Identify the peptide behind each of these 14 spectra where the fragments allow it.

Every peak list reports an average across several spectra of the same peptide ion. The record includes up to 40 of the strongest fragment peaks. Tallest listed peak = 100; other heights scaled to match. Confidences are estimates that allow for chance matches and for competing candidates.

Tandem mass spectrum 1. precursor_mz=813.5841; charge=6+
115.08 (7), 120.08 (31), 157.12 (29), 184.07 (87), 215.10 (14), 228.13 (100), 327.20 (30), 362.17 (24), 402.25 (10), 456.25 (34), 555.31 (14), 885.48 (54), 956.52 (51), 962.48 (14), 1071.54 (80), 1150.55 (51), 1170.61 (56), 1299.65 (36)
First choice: SLKEELLC(cam)LKSNHEQEVNTLRC(cam)QLGDRLNVEVDAAPTVDLNR
Conf.: 0.60
Other candidates: none found
Peaks accounted for: 327.20 = LNV internal, 402.25 = y3, 456.25 = LNVE internal, 885.48 = y8, 956.52 = y9, 1071.54 = y10, 1170.61 = y11, 1299.65 = y12

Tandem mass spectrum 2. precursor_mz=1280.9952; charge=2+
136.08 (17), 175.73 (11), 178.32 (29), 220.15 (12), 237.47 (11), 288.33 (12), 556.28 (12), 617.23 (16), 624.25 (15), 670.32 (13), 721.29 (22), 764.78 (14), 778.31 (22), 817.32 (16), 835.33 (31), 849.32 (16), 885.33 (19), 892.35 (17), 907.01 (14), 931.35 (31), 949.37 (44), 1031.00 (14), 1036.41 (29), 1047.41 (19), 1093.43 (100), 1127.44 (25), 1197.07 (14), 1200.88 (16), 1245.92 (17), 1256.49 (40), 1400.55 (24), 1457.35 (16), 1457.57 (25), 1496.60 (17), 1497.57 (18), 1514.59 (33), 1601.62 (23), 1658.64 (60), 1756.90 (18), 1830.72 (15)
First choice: GSYGSGGSSYGSGGGSYGSGGGGGGHGSYGS
Conf.: 0.90
Other candidates: none found
Modified residues: none
Molecular formula: C103H141N33O45
Bonds covered: 14 of 30
Peaks accounted for: 136.08 = imm Y, 721.29 = y8, 778.31 = y9, 817.32 = y10-18, 835.33 = y10, 885.33 = b10-18, 892.35 = y11, 931.35 = y12-18, 949.37 = y12, 1036.41 = y13, 1047.41 = b12, 1093.43 = y14, 1127.44 = y28^2+, 1256.49 = y15, 1400.55 = y17, 1457.57 = y18, 1496.60 = y19-18, 1514.59 = y19, 1601.62 = y20, 1658.64 = y21

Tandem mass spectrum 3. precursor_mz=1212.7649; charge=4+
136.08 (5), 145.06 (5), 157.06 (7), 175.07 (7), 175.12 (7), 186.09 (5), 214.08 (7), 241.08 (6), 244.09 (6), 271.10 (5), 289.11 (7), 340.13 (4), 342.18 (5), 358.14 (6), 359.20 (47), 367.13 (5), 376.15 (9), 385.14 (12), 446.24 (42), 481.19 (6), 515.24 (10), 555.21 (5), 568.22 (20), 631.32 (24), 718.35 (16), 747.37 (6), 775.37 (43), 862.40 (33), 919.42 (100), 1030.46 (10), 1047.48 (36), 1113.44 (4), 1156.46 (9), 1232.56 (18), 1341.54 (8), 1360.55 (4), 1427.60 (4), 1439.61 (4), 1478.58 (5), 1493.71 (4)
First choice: HGSTSGQSSSC(cam)GQHGATSGQSSSHGQHGSGSSQSSRYGQQGSGSGQSPSR
Conf.: 0.60
Other candidates: none found
Peaks accounted for: 136.08 = imm Y, 145.06 = GS internal, 157.06 = SS-18 internal, 175.07 = SS internal, 175.12 = y1, 186.09 = GQ internal, 289.11 = GSGS internal, 342.18 = y3-17, 359.20 = y3, 446.24 = y4, 515.24 = y11-18^2+, 631.32 = y6, 718.35 = y7, 775.37 = y8, 862.40 = y9, 919.42 = y10, 1030.46 = y11-17, 1047.48 = y11, 1232.56 = y13

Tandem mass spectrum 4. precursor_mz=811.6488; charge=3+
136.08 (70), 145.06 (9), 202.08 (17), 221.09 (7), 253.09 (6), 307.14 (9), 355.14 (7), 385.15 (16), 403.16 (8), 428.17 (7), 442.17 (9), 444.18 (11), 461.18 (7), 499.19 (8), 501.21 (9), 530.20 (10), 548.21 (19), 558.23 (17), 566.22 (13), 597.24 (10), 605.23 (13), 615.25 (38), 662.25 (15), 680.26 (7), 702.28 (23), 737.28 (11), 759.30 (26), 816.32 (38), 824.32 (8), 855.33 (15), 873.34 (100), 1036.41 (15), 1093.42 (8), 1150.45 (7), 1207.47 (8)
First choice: GGSGGSYGGGSGSGGGSGGGYGGGSGGGHSGGS
Conf.: 0.99
Other candidates: none found
Modified residues: none
Molecular formula: C92H133N35O44
Bonds covered: 18 of 32
Peaks accounted for: 136.08 = imm Y, 145.06 = y2-18, 202.08 = b3, 221.09 = YG internal, 385.15 = b6-18, 403.16 = b6, 428.17 = y12-18^2+, 444.18 = y5, 501.21 = y6, 548.21 = b7-18, 558.23 = y7, 566.22 = b7, 597.24 = y8-18, 605.23 = b8-18, 615.25 = y8, 662.25 = b9-18, 680.26 = b9, 702.28 = y9, 737.28 = b10, 759.30 = y10, 816.32 = y11, 824.32 = b11, 855.33 = y12-18, 873.34 = y12, 1036.41 = y13, 1093.42 = y14, 1150.45 = y15, 1207.47 = y16

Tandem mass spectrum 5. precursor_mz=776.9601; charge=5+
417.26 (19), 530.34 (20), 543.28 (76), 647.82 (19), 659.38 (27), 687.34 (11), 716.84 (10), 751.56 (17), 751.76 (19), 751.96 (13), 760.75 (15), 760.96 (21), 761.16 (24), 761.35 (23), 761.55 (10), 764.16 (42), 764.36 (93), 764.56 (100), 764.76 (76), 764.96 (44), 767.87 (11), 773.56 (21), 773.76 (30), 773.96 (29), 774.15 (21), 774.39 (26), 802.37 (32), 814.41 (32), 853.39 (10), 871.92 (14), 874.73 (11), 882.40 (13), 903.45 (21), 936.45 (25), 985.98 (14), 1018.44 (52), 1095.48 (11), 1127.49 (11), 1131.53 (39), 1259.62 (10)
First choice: SDQSRLDSELKNM(ox)QDM(ox)VEDYRNKYEDEINKR
Conf.: 0.99
Other candidates: none found
Modified residues: oxidation on M13 and oxidation on M16
Molecular formula: C158H254N48O62S2
Bonds covered: 14 of 30
Peaks accounted for: 417.26 = y3, 530.34 = y4, 543.28 = y12^3+, 659.38 = y5, 687.34 = b6, 764.16 = precursor-64^5+, 764.36 = precursor-64^5+ isotope, 764.56 = precursor-64^5+ 2nd isotope, 764.76 = precursor-64^5+ 3rd isotope, 773.56 = precursor-17^5+, 773.76 = precursor-17^5+ isotope, 773.96 = precursor-17^5+ 2nd isotope, 774.15 = precursor-17^5+ 3rd isotope, 802.37 = b7, 814.41 = y12^2+, 871.92 = y13^2+, 874.73 = y20^3+, 882.40 = b15^2+, 903.45 = y7, 936.45 = y14^2+, 985.98 = y15^2+, 1018.44 = b9, 1127.49 = b19^2+, 1131.53 = b10, 1259.62 = b11

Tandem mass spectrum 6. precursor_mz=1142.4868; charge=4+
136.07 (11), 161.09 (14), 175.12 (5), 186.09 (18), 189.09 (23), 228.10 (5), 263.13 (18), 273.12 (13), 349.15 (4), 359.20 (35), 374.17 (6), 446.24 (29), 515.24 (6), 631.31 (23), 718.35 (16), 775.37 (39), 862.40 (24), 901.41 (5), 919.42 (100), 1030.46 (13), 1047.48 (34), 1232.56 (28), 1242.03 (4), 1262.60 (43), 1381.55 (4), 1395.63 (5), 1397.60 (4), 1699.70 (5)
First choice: TSGQSSSC(cam)GQHGATSGQSSSHGQHGSGSSQSSRYGQQGSGSGQSPSR
Conf.: 0.90
Other candidates: none found
Modified residues: carbamidomethylation on C8
Molecular formula: C173H272N68O77S
Bonds covered: 13 of 46
Peaks accounted for: 136.07 = imm Y, 161.09 = a2, 175.12 = y1, 186.09 = GQ internal, 189.09 = b2, 228.10 = b3-18, 273.12 = SGQ internal, 349.15 = YGQ internal, 359.20 = y3, 374.17 = b4, 446.24 = y4, 515.24 = y11-18^2+, 631.31 = y6, 718.35 = y7, 775.37 = y8, 862.40 = y9, 901.41 = y10-18, 919.42 = y10, 1030.46 = y11-17, 1047.48 = y11, 1232.56 = y13, 1395.63 = y14

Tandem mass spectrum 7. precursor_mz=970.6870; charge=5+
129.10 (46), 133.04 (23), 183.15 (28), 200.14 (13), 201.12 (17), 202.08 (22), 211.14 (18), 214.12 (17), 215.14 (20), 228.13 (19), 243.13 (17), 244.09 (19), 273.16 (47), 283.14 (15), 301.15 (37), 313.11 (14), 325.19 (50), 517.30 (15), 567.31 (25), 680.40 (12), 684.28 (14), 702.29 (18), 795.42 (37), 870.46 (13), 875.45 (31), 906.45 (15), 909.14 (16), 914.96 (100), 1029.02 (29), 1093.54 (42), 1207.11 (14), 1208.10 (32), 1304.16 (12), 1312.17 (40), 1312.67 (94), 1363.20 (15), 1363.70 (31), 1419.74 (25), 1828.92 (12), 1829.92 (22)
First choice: GGVC(cam)GPSPPC(cam)ITTVSVNESLLTPLNLEIDPNAQC(cam)VKQEEKEQIK
Conf.: 0.60
Other candidates: none found
Peaks accounted for: 129.10 = y1-18, 133.04 = imm C(cam), 214.12 = b3, 283.14 = PNA internal, 301.15 = SVN internal, 325.19 = PLN internal, 517.30 = y4, 567.31 = PLNLE internal, 680.40 = PLNLEI internal, 906.45 = y15-17^2+, 914.96 = y15^2+, 1029.02 = y17^2+, 1093.54 = y18^2+, 1207.11 = y20^2+, 1312.17 = y22^2+, 1312.67 = y22^2+ isotope, 1828.92 = y15, 1829.92 = y15 isotope

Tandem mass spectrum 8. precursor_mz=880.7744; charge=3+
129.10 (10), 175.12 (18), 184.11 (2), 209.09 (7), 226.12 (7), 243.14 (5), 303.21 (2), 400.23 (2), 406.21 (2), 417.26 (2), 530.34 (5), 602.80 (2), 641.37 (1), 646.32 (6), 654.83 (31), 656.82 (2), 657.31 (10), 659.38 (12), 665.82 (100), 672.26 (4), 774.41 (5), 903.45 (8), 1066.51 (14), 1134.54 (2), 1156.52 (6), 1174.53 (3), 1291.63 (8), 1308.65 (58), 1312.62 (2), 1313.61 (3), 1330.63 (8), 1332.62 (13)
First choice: LGNMQGLVEDFKNKYEDEINKR
Conf.: 0.90
Other candidates: none found
Modified residues: none
Molecular formula: C114H182N32O38S
Bonds covered: 9 of 21
Peaks accounted for: 175.12 = y1, 243.14 = KN internal, 303.21 = y2, 400.23 = y3-17, 406.21 = NKY internal, 417.26 = y3, 530.34 = y4, 641.37 = y5-18, 646.32 = y10-17^2+, 654.83 = y10^2+, 659.38 = y5, 774.41 = y6, 903.45 = y7, 1066.51 = y8, 1291.63 = y10-17, 1308.65 = y10

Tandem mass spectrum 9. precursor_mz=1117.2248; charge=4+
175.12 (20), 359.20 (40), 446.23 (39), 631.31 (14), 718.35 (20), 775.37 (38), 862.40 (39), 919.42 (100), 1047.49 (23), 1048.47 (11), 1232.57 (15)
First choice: SGQSSSC(cam)GQHGATSGQSSSHGQHGSGSSQSSRYGQQGSGSGQSPSR
Conf.: 0.60
Other candidates: none found
Peaks accounted for: 175.12 = y1, 359.20 = y3, 446.23 = y4, 631.31 = y6, 718.35 = y7, 775.37 = y8, 862.40 = y9, 919.42 = y10, 1047.49 = y11, 1232.57 = y13

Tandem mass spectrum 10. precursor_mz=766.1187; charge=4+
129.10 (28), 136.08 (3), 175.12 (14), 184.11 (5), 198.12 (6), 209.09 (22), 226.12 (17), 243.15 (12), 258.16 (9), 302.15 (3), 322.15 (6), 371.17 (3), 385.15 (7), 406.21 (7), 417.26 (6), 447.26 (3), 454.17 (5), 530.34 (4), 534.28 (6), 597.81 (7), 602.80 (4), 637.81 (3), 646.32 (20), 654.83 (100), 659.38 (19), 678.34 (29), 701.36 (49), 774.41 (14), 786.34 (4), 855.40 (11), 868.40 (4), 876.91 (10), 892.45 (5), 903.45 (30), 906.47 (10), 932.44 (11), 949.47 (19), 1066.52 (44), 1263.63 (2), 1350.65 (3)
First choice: NAEVRSM(ox)QDVVEDYKSKYEDEINKR
Conf.: 0.90
Other candidates: none found
Modified residues: oxidation on M7
Molecular formula: C128H205N37O48S
Bonds covered: 8 of 24
Peaks accounted for: 136.08 = imm Y, 175.12 = y1, 417.26 = y3, 530.34 = y4, 597.81 = y9^2+, 659.38 = y5, 774.41 = y6, 903.45 = y7, 949.47 = y15-18^2+, 1066.52 = y8, 1263.63 = y10-18

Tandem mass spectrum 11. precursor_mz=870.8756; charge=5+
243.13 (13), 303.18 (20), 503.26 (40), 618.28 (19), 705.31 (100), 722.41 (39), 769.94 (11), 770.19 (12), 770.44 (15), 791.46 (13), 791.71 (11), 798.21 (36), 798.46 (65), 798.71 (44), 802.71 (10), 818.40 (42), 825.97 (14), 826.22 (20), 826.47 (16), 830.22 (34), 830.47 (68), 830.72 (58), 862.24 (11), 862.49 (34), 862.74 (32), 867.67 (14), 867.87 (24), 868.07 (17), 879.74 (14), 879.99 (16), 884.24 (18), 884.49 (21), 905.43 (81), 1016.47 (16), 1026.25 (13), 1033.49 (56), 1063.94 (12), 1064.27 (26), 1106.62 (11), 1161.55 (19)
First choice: IEISELNRVIQRLRSEIDNVKKQISNLQQSISDAEQR
Conf.: 0.90
Other candidates: none found
Modified residues: none
Molecular formula: C183H317N59O63
Bonds covered: 11 of 36
Peaks accounted for: 243.13 = b2, 303.18 = y2, 503.26 = y4, 618.28 = y5, 705.31 = y6, 722.41 = b18^3+, 818.40 = y7, 905.43 = y8, 1016.47 = y9-17, 1026.25 = b26^3+, 1033.49 = y9, 1063.94 = b27^3+, 1064.27 = b27^3+ isotope, 1106.62 = b28^3+, 1161.55 = y10

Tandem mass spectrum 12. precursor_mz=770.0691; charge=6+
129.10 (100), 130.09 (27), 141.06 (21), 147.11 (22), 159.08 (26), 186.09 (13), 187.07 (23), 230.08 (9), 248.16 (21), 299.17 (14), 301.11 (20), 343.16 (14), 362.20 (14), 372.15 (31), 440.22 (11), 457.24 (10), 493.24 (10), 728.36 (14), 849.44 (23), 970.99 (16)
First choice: GENALKDAKNKLNDLEDALQQAKEDLARLLRDYQELMNTK
Conf.: 0.60
Other candidates: none found
Peaks accounted for: 129.10 = y1-18, 130.09 = y1-17, 147.11 = y1, 159.08 = a2, 186.09 = NA internal, 187.07 = b2, 230.08 = ND internal, 248.16 = y2, 299.17 = NAL internal, 301.11 = b3, 343.16 = LND internal, 362.20 = y3, 372.15 = b4, 457.24 = QAKE internal, 493.24 = y4, 728.36 = b7

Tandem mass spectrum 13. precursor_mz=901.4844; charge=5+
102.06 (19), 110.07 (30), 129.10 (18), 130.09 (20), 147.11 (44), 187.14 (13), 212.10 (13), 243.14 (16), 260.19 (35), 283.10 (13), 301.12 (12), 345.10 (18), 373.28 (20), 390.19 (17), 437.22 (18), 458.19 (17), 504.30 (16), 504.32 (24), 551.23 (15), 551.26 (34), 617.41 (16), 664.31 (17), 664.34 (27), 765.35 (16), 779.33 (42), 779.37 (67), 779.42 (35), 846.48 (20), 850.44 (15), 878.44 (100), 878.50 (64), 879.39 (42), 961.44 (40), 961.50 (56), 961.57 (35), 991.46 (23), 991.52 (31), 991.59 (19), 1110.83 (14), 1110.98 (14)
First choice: EHNIKVLEGNEQFINAAKIIRHPKYNRDTLDNDIMLIK
Conf.: 0.60
Other candidates: none found
Peaks accounted for: 102.06 = a1, 110.07 = imm H, 129.10 = y1-18, 130.09 = y1-17, 147.11 = y1, 187.14 = y3^2+, 260.19 = y2, 283.10 = EGN-18 internal, 301.12 = EGN internal, 345.10 = DND internal, 373.28 = y3, 458.19 = LDND internal, 504.30 = IRHP internal, 504.32 = y4, 617.41 = y5, 846.48 = y7, 961.50 = y8

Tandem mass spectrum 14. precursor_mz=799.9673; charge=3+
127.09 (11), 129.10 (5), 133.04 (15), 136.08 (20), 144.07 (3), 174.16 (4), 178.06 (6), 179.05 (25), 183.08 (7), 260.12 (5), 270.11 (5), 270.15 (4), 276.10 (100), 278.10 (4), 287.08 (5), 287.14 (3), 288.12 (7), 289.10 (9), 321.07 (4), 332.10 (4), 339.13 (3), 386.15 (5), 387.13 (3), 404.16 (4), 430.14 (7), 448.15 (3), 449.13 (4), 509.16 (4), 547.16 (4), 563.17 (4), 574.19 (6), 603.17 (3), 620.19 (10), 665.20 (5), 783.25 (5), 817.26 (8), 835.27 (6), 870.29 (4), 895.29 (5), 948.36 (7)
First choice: (ac)-TGSC(cam)C(cam)GSTLSSLSYGGGC(cam)C(cam)QPC(cam)
Conf.: 0.90
Other candidates: none found
Modified residues: acetylation on the N-terminus, carbamidomethylation on C4, carbamidomethylation on C5, carbamidomethylation on C18, carbamidomethylation on C19 and carbamidomethylation on C22
Molecular formula: C91H144N28O38S5
Bonds covered: 8 of 21
Peaks accounted for: 133.04 = imm C(cam), 136.08 = imm Y, 144.07 = b1, 179.05 = y1, 183.08 = b2-18, 260.12 = a3, 270.11 = b3-18, 276.10 = y2, 288.12 = b3, 289.10 = C(cam)Q internal, 321.07 = C(cam)C(cam) internal, 332.10 = GGGC(cam) internal, 386.15 = y3-18, 387.13 = y3-17, 404.16 = y3, 430.14 = b4-18, 448.15 = b4, 449.13 = C(cam)C(cam)Q internal, 547.16 = y4-17, 665.20 = b6, 835.27 = b8-18, 895.29 = y8, 948.36 = b9-18

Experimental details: The material is from Homo sapiens. Fragmentation used: HCD.